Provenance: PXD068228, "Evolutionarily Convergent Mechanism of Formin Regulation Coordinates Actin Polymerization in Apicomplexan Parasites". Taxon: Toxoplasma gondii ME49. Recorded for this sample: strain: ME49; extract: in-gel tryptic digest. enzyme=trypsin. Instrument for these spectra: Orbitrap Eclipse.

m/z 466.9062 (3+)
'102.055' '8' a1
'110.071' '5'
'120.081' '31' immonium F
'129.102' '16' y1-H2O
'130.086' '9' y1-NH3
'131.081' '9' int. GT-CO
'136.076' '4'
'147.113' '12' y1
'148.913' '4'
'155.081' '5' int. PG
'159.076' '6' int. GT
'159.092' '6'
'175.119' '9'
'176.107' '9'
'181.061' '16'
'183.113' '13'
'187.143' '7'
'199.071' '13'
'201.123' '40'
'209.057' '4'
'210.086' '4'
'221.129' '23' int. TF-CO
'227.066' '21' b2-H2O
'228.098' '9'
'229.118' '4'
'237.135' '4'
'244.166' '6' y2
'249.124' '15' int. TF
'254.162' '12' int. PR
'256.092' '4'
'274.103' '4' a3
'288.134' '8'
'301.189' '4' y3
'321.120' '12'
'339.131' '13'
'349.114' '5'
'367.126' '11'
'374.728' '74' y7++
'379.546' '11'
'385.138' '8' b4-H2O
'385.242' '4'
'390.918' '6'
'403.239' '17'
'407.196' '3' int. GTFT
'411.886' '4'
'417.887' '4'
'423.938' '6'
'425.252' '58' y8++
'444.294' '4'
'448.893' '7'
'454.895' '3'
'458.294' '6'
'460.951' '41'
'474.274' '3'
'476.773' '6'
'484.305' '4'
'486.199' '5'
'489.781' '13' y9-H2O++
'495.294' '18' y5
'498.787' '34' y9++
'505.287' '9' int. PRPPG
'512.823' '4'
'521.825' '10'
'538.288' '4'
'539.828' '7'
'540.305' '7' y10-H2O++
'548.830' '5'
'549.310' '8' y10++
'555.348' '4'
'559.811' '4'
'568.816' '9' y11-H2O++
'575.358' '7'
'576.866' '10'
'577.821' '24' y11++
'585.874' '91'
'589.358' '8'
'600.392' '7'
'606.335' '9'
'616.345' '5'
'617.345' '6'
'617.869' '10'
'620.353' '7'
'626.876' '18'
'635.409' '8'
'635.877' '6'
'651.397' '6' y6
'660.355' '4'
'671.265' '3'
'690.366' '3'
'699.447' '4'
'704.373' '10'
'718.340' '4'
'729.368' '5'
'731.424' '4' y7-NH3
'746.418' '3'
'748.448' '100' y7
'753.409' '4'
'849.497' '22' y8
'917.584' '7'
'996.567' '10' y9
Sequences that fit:
1. EDGTFTPRPPGPK (prob. 0.99)
Modified residues: none | Formula: C62H95N17O20 | Calculated mass: 1397.6939 Da | Backbone bonds with an ion: 10 of 12 | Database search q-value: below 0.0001 | Organism: Toxoplasma gondii | Precursor neutral mass: 1397.697 Da | Order not fixed by the main ion series: E1-D2